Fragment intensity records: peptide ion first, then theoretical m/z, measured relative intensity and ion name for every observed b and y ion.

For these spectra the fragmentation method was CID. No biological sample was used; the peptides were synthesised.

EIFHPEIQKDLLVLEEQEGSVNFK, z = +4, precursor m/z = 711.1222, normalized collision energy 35
• 243.134[3] <b2>
• 294.181[7] <y2>
• 326.177[1] <y6(2+)>
• 390.202[2] <b3>
• 408.224[15] <y3>
• 450.907[1] <b11(3+)>
• 454.727[5] <y8(2+)>
• 488.601[1] <b12(3+)>
• 497.753[5] <b8(2+)>
• 507.293[14] <y4>
• 519.249[6] <y9(2+)>
• 521.624[1] <b13(3+)>
• 527.261[3] <b4>
• 559.319[3] <b14(3+)>
• 561.801[3] <b9(2+)>
• 583.770[4] <y10(2+)>
• 594.325[17] <y5>
• 602.333[9] <b15(3+)>
• 616.663[3] <y16(3+)>
• 619.314[4] <b10(2+)>
• 624.314[4] <b5>
• 640.312[9] <y11(2+)>
• 645.347[16] <b16(3+)>
• 651.346[100] <y6>
• 659.349[4] <y17(3+)>
• 675.856[13] <b11(2+)>
• 688.033[8] <b17(3+)>
• 689.846[16] <y12(2+)>
• 697.044[14] <y18(3+)>
• 731.048[61] <b18(3+)>
• 732.398[18] <b12(2+)>
• 740.058[3] <y19(3+)>
• 746.388[3] <y13(2+)>
• 750.055[13] <b19(3+)>
• 753.357[3] <b6>
• 772.409[2] <y20(3+)>
• 779.065[12] <b20(3+)>
• 780.389[49] <y7>
• 781.932[60] <b13(2+)>
• 802.930[4] <y14(2+)>
• 812.088[9] <b21(3+)>
• 818.095[3] <y21(3+)>
• 838.475[69] <b14(2+)>
• 850.102[10] <b22(3+)>
• 860.444[6] <y15(2+)>
• 866.441[8] <b7>
• 867.118[13] <y22(3+)>
• 899.125[29] <b23(3+)>
• 902.996[70] <b15(2+)>
• 904.813[10] <y23(3+)>
• 908.447[16] <y8>
• 924.491[4] <y16(2+)>
• 967.517[42] <b16(2+)>
• 988.520[3] <y17(2+)>
• 994.499[8] <b8>
• 1031.546[25] <b17(2+)>
• 1037.490[6] <y9>
• 1096.068[2] <b18(2+)>
• 1124.578[3] <b19(2+)>
• 1166.532[2] <y10>
• 1168.094[2] <b20(2+)>
• 1274.650[1] <b22(2+)>

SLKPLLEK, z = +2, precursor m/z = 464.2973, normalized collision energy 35
• 147.113[7] <y1>
• 201.123[8] <b2>
• 276.155[6] <y2>
• 300.192[2] <y5(2+)>
• 329.218[3] <b3>
• 364.239[32] <y6(2+)>
• 389.239[3] <y3>
• 391.245[2] <b7(2+)>
• 420.781[4] <y7(2+)>
• 539.355[2] <b5>
• 599.376[100] <y5>
• 652.439[9] <b6>
• 727.471[43] <y6>
• 781.482[15] <b7>

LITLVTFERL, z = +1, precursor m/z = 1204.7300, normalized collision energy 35
• 540.376[2] <b5>
• 564.314[2] <y4>
• 764.430[2] <y6>
• 877.514[3] <y7>
• 917.534[1] <b8>
• 978.562[2] <y8>
• 1073.635[22] <b9>
• 1091.646[100] <y9>

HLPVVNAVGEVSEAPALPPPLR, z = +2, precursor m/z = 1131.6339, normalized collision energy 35
• 385.256[1] <y3>
• 482.309[5] <y4>
• 546.340[3] <b5>
• 579.361[100] <y5>
• 660.383[2] <b6>
• 692.445[6] <y6>
• 731.420[5] <b7>
• 763.482[2] <y7>
• 766.428[3] <y15(2+)>
• 830.488[14] <b8>
• 860.535[46] <y8>
• 887.510[2] <b9>
• 931.572[23] <y9>
• 1006.562[14] <y20(2+)>
• 1016.552[10] <b10>
• 1060.615[7] <y10>
• 1063.104[4] <y21(2+)>
• 1115.621[13] <b11>
• 1147.647[25] <y11>
• 1202.653[4] <b12>
• 1246.715[15] <y12>
• 1331.695[12] <b13>
• 1375.758[7] <y13>
• 1402.733[26] <b14>
• 1432.779[41] <y14>
• 1531.848[15] <y15>
• 1570.822[4] <b16>
• 1602.885[8] <y16>
• 1683.906[73] <b17>
• 1716.928[12] <y17>
• 1780.959[3] <b18>
• 1815.996[5] <y18>

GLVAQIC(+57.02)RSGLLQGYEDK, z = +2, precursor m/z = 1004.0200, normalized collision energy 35
• 341.218[5] <b4>
• 391.182[8] <y3>
• 469.277[5] <b5>
• 554.246[12] <y4>
• 555.277[3] <y10(2+)>
• 578.319[5] <b11(2+)>
• 582.361[7] <b6>
• 611.267[66] <y5>
• 698.890[2] <b13(2+)>
• 727.401[7] <b14(2+)>
• 739.326[26] <y6>
• 742.392[4] <b7>
• 769.885[9] <y13(2+)>
• 808.932[6] <b15(2+)>
• 852.410[45] <y7>
• 869.433[50] <y15(2+)>
• 873.454[3] <b16(2+)>
• 898.493[28] <b8>
• 918.967[25] <y16(2+)>
• 930.967[17] <b17(2+)>
• 965.494[16] <y8>
• 975.509[5] <y17(2+)>
• 985.525[25] <b9>
• 1022.515[18] <y9>
• 1042.546[16] <b10>
• 1109.547[25] <y10>
• 1155.630[75] <b11>
• 1265.648[14] <y11>
• 1268.714[100] <b12>
• 1396.773[94] <b13>
• 1425.679[30] <y12>
• 1453.794[16] <b14>
• 1538.763[15] <y13>
• 1616.858[17] <b15>
• 1666.822[5] <y14>
• 1737.859[5] <y15>
• 1745.900[31] <b16>
• 1860.927[14] <b17>